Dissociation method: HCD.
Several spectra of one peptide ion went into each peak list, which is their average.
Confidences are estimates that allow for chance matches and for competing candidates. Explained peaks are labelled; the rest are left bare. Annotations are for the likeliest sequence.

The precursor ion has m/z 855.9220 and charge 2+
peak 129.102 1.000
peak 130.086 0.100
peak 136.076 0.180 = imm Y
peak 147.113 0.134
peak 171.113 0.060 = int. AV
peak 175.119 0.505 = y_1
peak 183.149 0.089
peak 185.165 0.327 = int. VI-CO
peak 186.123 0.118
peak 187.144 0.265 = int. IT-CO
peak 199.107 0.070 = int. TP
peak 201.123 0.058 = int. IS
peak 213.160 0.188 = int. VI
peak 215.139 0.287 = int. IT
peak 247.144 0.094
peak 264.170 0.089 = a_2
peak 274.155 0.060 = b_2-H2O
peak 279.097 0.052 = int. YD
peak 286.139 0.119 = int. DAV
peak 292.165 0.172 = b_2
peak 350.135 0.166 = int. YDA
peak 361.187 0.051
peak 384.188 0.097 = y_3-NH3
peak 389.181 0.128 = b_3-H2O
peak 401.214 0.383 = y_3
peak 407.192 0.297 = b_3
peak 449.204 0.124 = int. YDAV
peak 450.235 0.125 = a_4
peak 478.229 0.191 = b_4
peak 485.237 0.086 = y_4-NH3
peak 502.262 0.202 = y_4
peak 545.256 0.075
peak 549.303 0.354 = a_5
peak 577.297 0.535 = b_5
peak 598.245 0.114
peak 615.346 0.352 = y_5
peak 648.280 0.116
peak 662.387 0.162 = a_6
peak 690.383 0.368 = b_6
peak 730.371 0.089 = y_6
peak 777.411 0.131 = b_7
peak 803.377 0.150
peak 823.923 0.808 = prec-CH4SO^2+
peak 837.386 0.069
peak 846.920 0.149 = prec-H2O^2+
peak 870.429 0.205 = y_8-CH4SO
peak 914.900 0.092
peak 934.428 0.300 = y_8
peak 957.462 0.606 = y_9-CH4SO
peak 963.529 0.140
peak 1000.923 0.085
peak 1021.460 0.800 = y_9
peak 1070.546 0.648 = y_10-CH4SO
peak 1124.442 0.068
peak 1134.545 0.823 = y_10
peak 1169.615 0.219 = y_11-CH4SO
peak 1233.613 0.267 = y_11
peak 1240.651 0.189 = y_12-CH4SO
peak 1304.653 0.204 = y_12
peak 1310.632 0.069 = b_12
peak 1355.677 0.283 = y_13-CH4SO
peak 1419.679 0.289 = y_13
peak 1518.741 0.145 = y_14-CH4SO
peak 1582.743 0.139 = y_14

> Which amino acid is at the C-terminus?
Arginine, symbol R.

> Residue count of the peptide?
Residue count: 15.

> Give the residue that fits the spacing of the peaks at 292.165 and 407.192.
Taking the difference yields 115.027, in agreement with aspartate (D), residue mass 115.027.

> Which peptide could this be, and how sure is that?
KYDAVISGM[+15.9949]DITPER
Confidence: very high, 99%